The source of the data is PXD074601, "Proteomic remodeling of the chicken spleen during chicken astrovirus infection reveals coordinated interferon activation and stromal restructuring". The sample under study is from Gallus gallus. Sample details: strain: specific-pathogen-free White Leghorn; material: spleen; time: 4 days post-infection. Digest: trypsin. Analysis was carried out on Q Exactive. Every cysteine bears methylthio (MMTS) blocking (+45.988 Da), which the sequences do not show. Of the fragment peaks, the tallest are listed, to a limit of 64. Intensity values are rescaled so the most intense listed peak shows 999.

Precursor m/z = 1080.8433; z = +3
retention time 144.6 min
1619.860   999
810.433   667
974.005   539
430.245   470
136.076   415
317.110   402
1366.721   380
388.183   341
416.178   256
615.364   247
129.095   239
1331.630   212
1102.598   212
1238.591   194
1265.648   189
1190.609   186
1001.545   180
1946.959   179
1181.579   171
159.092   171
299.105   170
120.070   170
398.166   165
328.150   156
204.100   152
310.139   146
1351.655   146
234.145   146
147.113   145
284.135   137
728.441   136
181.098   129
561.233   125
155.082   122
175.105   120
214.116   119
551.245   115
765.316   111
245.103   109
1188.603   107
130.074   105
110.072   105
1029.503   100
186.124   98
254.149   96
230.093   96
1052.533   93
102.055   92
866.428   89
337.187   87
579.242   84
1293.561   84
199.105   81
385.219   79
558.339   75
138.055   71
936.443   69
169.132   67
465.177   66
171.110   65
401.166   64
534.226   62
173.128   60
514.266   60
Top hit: SDGGVYWDGLDEPTEPGVTYTSWLGKPWK
Probability correct: 99%
Could also be: none in contention
Formula: C150H210N34O47 | Precursor mass error: -0.2 ppm | Bond coverage: 15 of 28 | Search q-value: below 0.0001 | Protein match: Phosphoenolpyruvate carboxykinase [GTP], mitochondrial (PCK2, P21642) | Protein positions: 383-411 | Measured neutral mass: 3239.508 Da | Order taken from the database: S1-G4, D8-E12, P13-E15, P16-V18, S22-W23, P27-W28
Assigned peaks: 102.055 -> immonium E; 136.076 -> immonium Y; 147.113 -> y1; 155.082 -> int PG; 159.092 -> immonium W; 186.124 -> int GK; 254.149 -> int PGV; 310.139 -> int EPT-H2O; 317.110 -> b4; 328.150 -> int EPT; 388.183 -> a5; 398.166 -> b5-H2O; 401.166 -> int DGLD; 416.178 -> b5; 430.245 -> y3; 465.177 -> int YWD; 551.245 -> a6; 558.339 -> y4; 561.233 -> b6-H2O; 579.242 -> b6; 615.364 -> y5; 728.441 -> y6; 765.316 -> b7; 810.433 -> y14^2; 866.428 -> y15-NH3^2; 974.005 -> y17^2; 1001.545 -> y8; 1029.503 -> y18-H2O^2; 1102.598 -> y9; 1238.591 -> y22^2; 1265.648 -> y10; 1331.630 -> y23^2; 1366.721 -> y11; 1619.860 -> y14